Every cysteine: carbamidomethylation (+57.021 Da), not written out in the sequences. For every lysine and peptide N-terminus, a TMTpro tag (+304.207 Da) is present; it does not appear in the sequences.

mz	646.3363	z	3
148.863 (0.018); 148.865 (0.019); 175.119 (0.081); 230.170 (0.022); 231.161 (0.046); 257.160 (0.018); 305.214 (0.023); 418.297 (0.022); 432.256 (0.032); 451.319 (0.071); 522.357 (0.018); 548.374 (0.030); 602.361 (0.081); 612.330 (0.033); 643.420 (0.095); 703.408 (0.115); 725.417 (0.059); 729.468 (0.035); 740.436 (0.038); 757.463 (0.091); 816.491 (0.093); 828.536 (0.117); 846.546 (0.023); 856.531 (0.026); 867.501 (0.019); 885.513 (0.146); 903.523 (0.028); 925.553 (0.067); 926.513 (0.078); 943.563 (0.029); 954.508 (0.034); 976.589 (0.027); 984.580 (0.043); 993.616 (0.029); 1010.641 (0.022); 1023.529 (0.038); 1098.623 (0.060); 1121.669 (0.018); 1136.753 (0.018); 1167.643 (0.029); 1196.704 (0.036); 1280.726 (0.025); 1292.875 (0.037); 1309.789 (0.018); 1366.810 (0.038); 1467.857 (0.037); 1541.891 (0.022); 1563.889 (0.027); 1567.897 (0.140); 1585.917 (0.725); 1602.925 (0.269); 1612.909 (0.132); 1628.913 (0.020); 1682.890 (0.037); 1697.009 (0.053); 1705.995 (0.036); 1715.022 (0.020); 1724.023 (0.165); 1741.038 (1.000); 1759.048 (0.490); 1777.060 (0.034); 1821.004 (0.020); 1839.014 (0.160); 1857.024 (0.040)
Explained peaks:
y(1) +R: 175.119
y(4) +GTV: 432.256
y(6) +GL: 602.361
y(7) +T: 703.408
y(8) +L: 816.491
b(1) 2+ +R: 231.161
b(5): 954.508
y(2)-NH3: 257.160
y(9)-H3PO4: 885.513
y(10)-H3PO4: 984.580
y(11)-H3PO4: 1098.623
b(3)-H3PO4: 643.420
b(4)-H3PO4: 757.463
b(5)-H3PO4: 856.531
b(6)-H3PO4: 1023.529
a(5): 926.513
whole tag: 305.214
Leading candidate: RLS[+79.9663]NVS[+79.9663]LTGLGTVR (99%)
Modifications: phosphorylation on S3 and phosphorylation on S6
Formula: C70[13C]7H140N22[15N]2O29P2
Mass error: +0.1 ppm
Backbone bonds with an ion: 7 of 13
Organism: Mus musculus
Observed mass: 1935.987 Da

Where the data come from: Taxon: Mus musculus. The sample: material: chondrocytes; extract: phosphopeptide enriched (Fe-NTA); fraction: 11. The peptides result from digestion with trypsin. Acquisition instrument: Orbitrap Fusion Lumos.